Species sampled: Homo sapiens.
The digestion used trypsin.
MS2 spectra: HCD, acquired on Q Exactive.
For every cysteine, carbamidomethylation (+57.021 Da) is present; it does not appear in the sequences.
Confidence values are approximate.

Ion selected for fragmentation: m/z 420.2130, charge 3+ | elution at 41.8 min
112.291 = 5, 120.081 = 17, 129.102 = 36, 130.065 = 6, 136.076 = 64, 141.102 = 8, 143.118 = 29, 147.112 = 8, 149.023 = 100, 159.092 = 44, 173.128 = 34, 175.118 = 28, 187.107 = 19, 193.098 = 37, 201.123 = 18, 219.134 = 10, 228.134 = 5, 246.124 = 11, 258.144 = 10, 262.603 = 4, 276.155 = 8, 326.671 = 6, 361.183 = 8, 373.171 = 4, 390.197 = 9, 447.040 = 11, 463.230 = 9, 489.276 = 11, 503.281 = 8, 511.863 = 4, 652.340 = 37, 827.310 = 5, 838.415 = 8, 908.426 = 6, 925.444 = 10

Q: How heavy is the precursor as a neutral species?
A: Take the m/z, subtract 1.00728, multiply what remains by 3, and you get 1257.617 Da.

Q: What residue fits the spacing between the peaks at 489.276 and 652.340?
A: That is a gap of 163.064, so it matches tyrosine (Y) (residue mass 163.063).

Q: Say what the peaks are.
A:
- 136.076: Imm-Y
- 143.118: a2
- 159.092: Imm-W
- 175.118: y1
- 326.671: y5++
- 361.183: y3
- 463.230: y7++
- 489.276: y4
- 652.340: y5
- 838.415: y6
- 908.426: y7-NH3
- 925.444: y7

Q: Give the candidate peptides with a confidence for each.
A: IGYSWYKGER, probability 99%